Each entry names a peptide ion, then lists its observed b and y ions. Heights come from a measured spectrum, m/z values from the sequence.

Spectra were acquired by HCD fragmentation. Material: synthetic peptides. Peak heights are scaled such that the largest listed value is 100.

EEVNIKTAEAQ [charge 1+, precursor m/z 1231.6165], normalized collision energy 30
147.076 ... 2 "y1"
218.114 ... 5 "y2"
259.092 ... 28 "b2"
358.161 ... 25 "b3"
418.193 ... 3 "y4"
472.204 ... 100 "b4"
519.241 ... 3 "y5"
585.288 ... 68 "b5"
647.336 ... 71 "y6"
713.383 ... 9 "b6"
760.420 ... 18 "y7"
814.430 ... 56 "b7"
874.463 ... 13 "y8"
885.468 ... 34 "b8"
973.531 ... 8 "y9"
1014.510 ... 37 "b9"
1085.547 ... 20 "b10"
1102.574 ... 3 "y10"

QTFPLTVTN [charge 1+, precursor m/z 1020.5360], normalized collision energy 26
133.061 ... 1 "y1"
230.114 ... 10 "b2"
234.108 ... 8 "y2"
333.177 ... 1 "y3"
377.182 ... 12 "b3"
434.225 ... 8 "y4"
474.235 ... 4 "b4"
587.319 ... 10 "b5"
644.361 ... 100 "y6"
688.366 ... 9 "b6"
787.435 ... 15 "b7"
791.430 ... 24 "y7"
888.483 ... 6 "b8"

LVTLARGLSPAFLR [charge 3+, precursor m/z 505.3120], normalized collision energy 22
175.119 ... 1 "y1"
213.160 ... 13 "b2"
302.184 ... 5 "y5++"
314.207 ... 1 "b3"
327.719 ... 1 "b6++"
345.700 ... 1 "y6++"
412.771 ... 1 "b8++"
427.292 ... 1 "b4"
435.271 ... 1 "y3"
456.287 ... 1 "b9++"
506.309 ... 1 "y4"
508.804 ... 1 "y9++"
544.322 ... 4 "y10++"
600.864 ... 6 "y11++"
603.361 ... 4 "y5"
651.388 ... 100 "y12++"
690.393 ... 1 "y6"
700.922 ... 7 "y13++"
711.451 ... 1 "b7"
824.535 ... 1 "b8"
860.499 ... 1 "y8"
911.567 ... 2 "b9"

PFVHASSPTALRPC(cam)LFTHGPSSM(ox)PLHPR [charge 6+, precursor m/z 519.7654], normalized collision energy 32
175.119 ... 31 "y1"
205.119 ... 13 "y3++"
241.132 ... 77 "b4++"
245.128 ... 28 "b2"
272.172 ... 84 "y2"
276.650 ... 33 "b5++"
310.187 ... 28 "y5++"
320.166 ... 40 "b6++"
344.197 ... 14 "b3"
346.511 ... 14 "y9+++"
363.682 ... 18 "b7++"
365.519 ... 5 "y10+++"
383.705 ... 4 "y6++"
409.231 ... 96 "y3"
411.205 ... 17 "y11+++"
422.231 ... 2 "b12+++"
427.221 ... 5 "y7++"
444.887 ... 3 "y12+++"
462.732 ... 2 "b9++"
470.737 ... 12 "y8++"
481.256 ... 49 "b4"
498.251 ... 5 "b10++"
507.926 ... 9 "b14+++"
519.263 ... 34 "y9++"
522.315 ... 19 "y4"
547.774 ... 32 "y10++"
552.293 ... 16 "b5"
584.948 ... 6 "y15+++"
616.304 ... 14 "y11++"
617.299 ... 11 "y16+++"
619.367 ... 100 "y5"
628.326 ... 11 "b17+++"
639.325 ... 12 "b6"
669.333 ... 6 "y17+++"
693.019 ... 4 "b19+++"
707.028 ... 3 "y18+++"
726.357 ... 15 "b7"
730.707 ... 8 "y19+++"
740.362 ... 5 "y13++"
754.381 ... 9 "b21+++"
761.385 ... 9 "b14++"
764.389 ... 21 "y20+++"
766.403 ... 5 "y6"
796.740 ... 13 "y21+++"
796.904 ... 3 "y14++"
817.927 ... 12 "b15++"
853.435 ... 8 "y7"
891.461 ... 9 "b16++"
925.445 ... 4 "y16++"
940.467 ... 5 "y8"
1037.520 ... 4 "y9"
1094.541 ... 5 "y10"
1095.557 ... 3 "y19++"

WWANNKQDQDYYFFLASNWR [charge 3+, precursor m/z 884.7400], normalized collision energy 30
175.119 ... 10 "y1"
361.198 ... 9 "y2"
373.166 ... 24 "b2"
444.203 ... 10 "b3"
475.241 ... 13 "y3"
562.273 ... 53 "y4"
633.310 ... 97 "y5"
643.781 ... 23 "b10++"
672.289 ... 6 "b5"
725.313 ... 13 "b11++"
741.346 ... 3 "y11++"
746.394 ... 83 "y6"
806.844 ... 5 "b12++"
880.379 ... 4 "b13++"
893.463 ... 100 "y7"
990.966 ... 4 "y15++"
1040.531 ... 73 "y8"
1043.469 ... 6 "b8"
1140.527 ... 13 "y18++"
1203.595 ... 34 "y9"
1286.555 ... 8 "b10"
1366.658 ... 9 "y10"
1449.618 ... 7 "b11"
1481.685 ... 7 "y11"
1612.682 ... 6 "b12"

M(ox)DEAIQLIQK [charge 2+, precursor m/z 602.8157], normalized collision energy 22
147.113 ... 38 "y1"
263.070 ... 80 "b2"
275.171 ... 55 "y2"
371.745 ... 1 "y6++"
388.255 ... 38 "y3"
392.112 ... 69 "b3"
407.263 ... 1 "y7++"
463.149 ... 67 "b4"
471.785 ... 1 "y8++"
501.340 ... 40 "y4"
576.233 ... 43 "b5"
629.398 ... 100 "y5"
704.292 ... 16 "b6"
742.482 ... 65 "y6"
813.519 ... 67 "y7"
817.376 ... 22 "b7"
930.460 ... 21 "b8"
942.562 ... 34 "y8"
1057.589 ... 11 "y9"
1058.519 ... 13 "b9"

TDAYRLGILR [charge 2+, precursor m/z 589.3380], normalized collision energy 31
175.119 ... 100 "y1"
217.082 ... 36 "b2"
288.119 ... 18 "b3"
288.203 ... 5 "y2"
458.309 ... 17 "y4"
481.301 ... 75 "y8++"
571.393 ... 21 "y5"
890.473 ... 20 "b8"

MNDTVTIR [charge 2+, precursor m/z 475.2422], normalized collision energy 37
175.119 ... 59 "y1"
246.091 ... 19 "b2"
288.203 ... 16 "y2"
361.118 ... 8 "b3"
389.251 ... 66 "y3"
462.165 ... 1 "b4"
488.319 ... 66 "y4"
589.367 ... 100 "y5"
704.394 ... 90 "y6"
818.437 ... 87 "y7"

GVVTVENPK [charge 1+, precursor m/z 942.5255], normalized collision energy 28
147.113 ... 6 "y1"
157.097 ... 4 "b2"
244.166 ... 40 "y2"
256.166 ... 18 "b3"
357.213 ... 51 "b4"
358.208 ... 100 "y3"
456.282 ... 27 "b5"
487.251 ... 70 "y4"
585.324 ... 36 "b6"
586.320 ... 25 "y5"
687.367 ... 46 "y6"
699.367 ... 33 "b7"
786.436 ... 20 "y7"
796.420 ... 5 "b8"

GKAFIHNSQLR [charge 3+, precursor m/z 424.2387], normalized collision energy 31
175.119 ... 16 "y1"
186.124 ... 29 "b2"
252.150 ... 2 "y4++"
257.161 ... 6 "b3"
288.203 ... 4 "y2"
327.690 ... 7 "b6++"
377.701 ... 100 "y6++"
384.711 ... 4 "b7++"
404.229 ... 5 "b4"
416.262 ... 6 "y3"
428.227 ... 3 "b8++"
434.243 ... 37 "y7++"
503.294 ... 41 "y4"
507.778 ... 19 "y8++"
517.313 ... 8 "b5"
543.296 ... 100 "y9++"
617.337 ... 82 "y5"
654.372 ... 3 "b6"
754.395 ... 49 "y6"
867.480 ... 12 "y7"

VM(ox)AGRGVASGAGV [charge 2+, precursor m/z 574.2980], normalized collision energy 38
118.086 ... 42 "y1"
175.108 ... 100 "y2"
246.145 ... 11 "y3"
247.111 ... 24 "b2"
294.650 ... 2 "b6++"
303.166 ... 4 "y4"
318.148 ... 4 "b3"
344.184 ... 8 "b7++"
375.170 ... 1 "b4"
379.703 ... 10 "b8++"
390.198 ... 4 "y5"
423.219 ... 6 "b9++"
451.246 ... 1 "y11++"
451.729 ... 12 "b10++"
461.235 ... 2 "y6"
487.248 ... 2 "b11++"
515.759 ... 2 "b12++"
531.271 ... 3 "b5"
560.304 ... 3 "y7"
588.292 ... 6 "b6"
687.361 ... 10 "b7"
758.398 ... 14 "b8"
773.426 ... 1 "y9"
830.448 ... 9 "y10"
845.430 ... 6 "b9"
901.485 ... 40 "y11"
902.451 ... 42 "b10"
973.488 ... 13 "b11"
1030.510 ... 13 "b12"
1048.520 ... 4 "y12"

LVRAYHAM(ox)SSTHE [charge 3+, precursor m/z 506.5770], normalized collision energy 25
148.060 ... 40 "y1"
213.160 ... 2 "b2"
285.119 ... 30 "y2"
354.137 ... 5 "y6++"
370.714 ... 100 "b6++"
386.167 ... 5 "y3"
389.655 ... 37 "y7++"
406.232 ... 77 "b7++"
473.199 ... 7 "y4"
479.750 ... 39 "b8++"
523.266 ... 13 "b9++"
560.231 ... 43 "y5"
566.782 ... 10 "b10++"
575.235 ... 3 "y10++"
617.306 ... 37 "b11++"
653.286 ... 7 "y11++"
685.835 ... 28 "b12++"
707.266 ... 28 "y6"
740.420 ... 31 "b6"
778.304 ... 24 "y7"
1233.604 ... 3 "b11"